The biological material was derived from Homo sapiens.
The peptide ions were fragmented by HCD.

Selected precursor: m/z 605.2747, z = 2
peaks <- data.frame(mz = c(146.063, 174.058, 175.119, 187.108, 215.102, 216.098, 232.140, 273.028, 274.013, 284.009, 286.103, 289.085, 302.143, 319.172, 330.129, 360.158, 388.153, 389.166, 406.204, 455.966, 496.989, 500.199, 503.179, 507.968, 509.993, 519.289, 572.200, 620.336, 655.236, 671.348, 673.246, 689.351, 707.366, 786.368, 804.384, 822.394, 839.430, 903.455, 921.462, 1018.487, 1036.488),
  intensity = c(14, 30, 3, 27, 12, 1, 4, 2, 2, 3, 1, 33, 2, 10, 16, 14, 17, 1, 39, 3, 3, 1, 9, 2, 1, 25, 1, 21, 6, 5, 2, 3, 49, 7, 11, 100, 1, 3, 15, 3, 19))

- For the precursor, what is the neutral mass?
  1208.535 Da, the result of (m/z minus 1.00728) times 2.

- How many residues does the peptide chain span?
  A total of 11 residues.

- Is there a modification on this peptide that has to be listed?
  Yes. On the peptide: acetylation on the N-terminus.

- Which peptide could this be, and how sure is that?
  [Acetyl]-MDVDSTISSGR
Reliability: very high, 99%

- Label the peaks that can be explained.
  822.394 [y8]; 707.366 [y7]; 406.204 [y4]; 289.085 [b2]; 174.058 [b1]; 187.108 [int(DV-CO)]; 519.289 [y5]; 620.336 [y6]; 1036.488 [y10]; 388.153 [b3]; 330.129 [int(DVD)]; 921.462 [y9]; 360.158 [a3]; 146.063 [a1]; 215.102 [int(DV)]; 804.384 [y8-H2O]; 319.172 [y3]; 503.179 [b4]; 232.140 [y2]; 175.119 [y1]; 1018.487 [y10-H2O]; 903.455 [y9-H2O]; 689.351 [y7-H2O]; 673.246 [b6-H2O]; 302.143 [y3-NH3]; 572.200 [b5-H2O]

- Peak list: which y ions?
  y1, y2, y3, y4, y5, y6, y7, y8, y9 and y10.

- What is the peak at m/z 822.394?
  For m/z 822.394, the assignment is y8: the last 8 residues (DSTISSGR), charge 1+.

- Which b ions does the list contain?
  b1, b2, b3 and b4.